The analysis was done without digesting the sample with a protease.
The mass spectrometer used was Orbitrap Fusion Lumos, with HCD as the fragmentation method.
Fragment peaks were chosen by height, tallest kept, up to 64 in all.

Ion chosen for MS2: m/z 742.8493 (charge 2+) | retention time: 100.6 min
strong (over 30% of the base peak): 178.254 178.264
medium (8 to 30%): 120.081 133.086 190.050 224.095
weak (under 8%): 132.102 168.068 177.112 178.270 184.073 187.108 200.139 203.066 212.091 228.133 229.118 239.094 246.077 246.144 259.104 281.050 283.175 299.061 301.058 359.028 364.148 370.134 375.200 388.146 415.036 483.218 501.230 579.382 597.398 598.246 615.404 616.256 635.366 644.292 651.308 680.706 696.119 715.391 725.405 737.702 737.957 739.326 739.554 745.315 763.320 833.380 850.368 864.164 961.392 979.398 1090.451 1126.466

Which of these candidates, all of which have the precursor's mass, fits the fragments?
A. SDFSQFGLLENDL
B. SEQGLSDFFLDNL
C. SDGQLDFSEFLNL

Candidate C. Totals of matched b and y ions: 2 for A, 2 for B and 9 for C.

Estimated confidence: very strong, 99%
Identified fragments: 120.081 [immonium F] | 132.102 [y(1)] | 203.066 [b(2)] | 228.133 [y(2)-H2O] | 229.118 [y(2)-NH3] | 246.144 [y(2)] | 370.134 [b(4)-H2O] | 388.146 [b(4)] | 483.218 [b(5)-H2O] | 501.230 [b(5)] | 598.246 [b(6)-H2O] | 616.256 [b(6)] | 745.315 [b(7)-H2O] | 763.320 [b(7)] | 961.392 [b(9)-H2O] | 979.398 [b(9)] | 1126.466 [b(10)]